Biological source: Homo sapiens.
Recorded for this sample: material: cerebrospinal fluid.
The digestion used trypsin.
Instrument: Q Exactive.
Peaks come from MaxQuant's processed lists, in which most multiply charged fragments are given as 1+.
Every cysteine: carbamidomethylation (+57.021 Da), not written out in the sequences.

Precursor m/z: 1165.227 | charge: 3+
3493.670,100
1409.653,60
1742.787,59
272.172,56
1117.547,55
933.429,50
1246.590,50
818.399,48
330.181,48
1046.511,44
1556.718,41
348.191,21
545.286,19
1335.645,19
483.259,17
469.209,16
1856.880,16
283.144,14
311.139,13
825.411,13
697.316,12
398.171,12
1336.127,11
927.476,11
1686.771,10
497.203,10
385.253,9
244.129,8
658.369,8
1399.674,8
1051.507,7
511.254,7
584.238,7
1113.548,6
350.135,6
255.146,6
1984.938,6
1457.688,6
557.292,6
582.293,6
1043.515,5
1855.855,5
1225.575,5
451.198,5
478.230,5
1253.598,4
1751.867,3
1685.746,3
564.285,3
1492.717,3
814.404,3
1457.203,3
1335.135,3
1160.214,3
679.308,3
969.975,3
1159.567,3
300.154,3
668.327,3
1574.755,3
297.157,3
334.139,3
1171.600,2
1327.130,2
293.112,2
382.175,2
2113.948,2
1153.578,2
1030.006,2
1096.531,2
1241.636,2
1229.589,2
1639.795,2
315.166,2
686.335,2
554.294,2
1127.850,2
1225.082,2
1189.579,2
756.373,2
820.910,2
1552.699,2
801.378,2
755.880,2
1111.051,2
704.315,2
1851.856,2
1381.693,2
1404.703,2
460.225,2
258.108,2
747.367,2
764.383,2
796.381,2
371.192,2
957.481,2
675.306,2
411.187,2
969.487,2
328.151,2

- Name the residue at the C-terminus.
  Arginine, R.

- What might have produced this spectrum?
  LSFYADKPETTKEQLGEFYEALDCLCIPR
Match confidence: high

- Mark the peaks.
  * 244.129 = int DK
* 255.146 = y2-NH3
* 258.108 = int EQ
* 272.172 = y2
* 283.144 = int FY-CO
* 293.112 = int YE
* 300.154 = int LGE
* 311.139 = int FY
* 315.166 = int ADK
* 328.151 = int PET
* 330.181 = b3-H2O
* 334.139 = int GEF
* 348.191 = b3
* 350.135 = int YAD
* 371.192 = int EQL
* 382.175 = int FYA
* 385.253 = y3
* 398.171 = int SFY
* 469.209 = int SFYA
* 478.230 = int YADK
* 483.259 = a4
* 497.203 = int FYAD
* 511.254 = b4
* 545.286 = y4
* 554.294 = a5
* 557.292 = int PETTK
* 564.285 = b5-H2O
* 582.293 = b5
* 658.369 = y5
* 679.308 = b6-H2O
* 686.335 = int PETTKE
* 697.316 = b6
* 747.367 = b13-NH3(2+)
* 755.880 = b13(2+)
* 801.378 = y6-NH3
* 818.399 = y6
* 825.411 = b7
* 933.429 = y7
* 969.487 = b17(2+)
* 1046.511 = y8
* 1051.507 = b9
* 1117.547 = y9
* 1246.590 = y10
* 1253.598 = b11
* 1335.135 = y22(2+)
* 1381.693 = b12
* 1409.653 = y11
* 1492.717 = b13-H2O
* 1556.718 = y12
* 1685.746 = y13
* 1742.787 = y14
* 1751.867 = b15
* 1855.855 = y15
* 3493.670 = prec

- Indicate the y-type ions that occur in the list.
  y2, y3, y4, y5, y6, y7, y8, y9, y10, y11, y12, y13, y14, y15 and y22.